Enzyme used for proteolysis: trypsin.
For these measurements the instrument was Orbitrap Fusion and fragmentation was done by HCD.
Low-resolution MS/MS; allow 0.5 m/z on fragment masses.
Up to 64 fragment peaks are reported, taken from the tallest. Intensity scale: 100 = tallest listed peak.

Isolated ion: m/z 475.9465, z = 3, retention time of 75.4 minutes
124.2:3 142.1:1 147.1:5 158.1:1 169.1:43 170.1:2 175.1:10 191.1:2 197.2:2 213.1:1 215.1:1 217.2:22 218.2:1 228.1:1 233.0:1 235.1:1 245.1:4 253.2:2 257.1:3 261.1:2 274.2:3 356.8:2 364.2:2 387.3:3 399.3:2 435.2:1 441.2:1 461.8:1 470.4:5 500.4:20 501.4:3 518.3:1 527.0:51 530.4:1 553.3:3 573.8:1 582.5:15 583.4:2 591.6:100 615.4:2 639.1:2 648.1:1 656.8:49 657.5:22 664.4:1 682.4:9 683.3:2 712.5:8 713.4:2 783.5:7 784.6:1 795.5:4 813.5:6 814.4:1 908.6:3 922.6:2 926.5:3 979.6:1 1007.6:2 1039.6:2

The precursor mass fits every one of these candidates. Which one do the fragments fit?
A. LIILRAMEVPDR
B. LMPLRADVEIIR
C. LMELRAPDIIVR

Candidate C, LMELRAPDIIVR.

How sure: 0.99
Peak annotations:
591.6,y10 2+
527.0,y9 2+
656.8,y11 2+
217.2,a2
500.4,y4
582.5,y10-H2O 2+
175.1,y1
712.5,y6
783.5,y7
245.1,b2
387.3,y3
257.1,y2-NH3
908.6,b8-H2O
501.4,y4 iso1
274.2,y2
926.5,b8
615.4,y5
713.4,y6 iso1
1039.6,b9
784.6,y7 iso1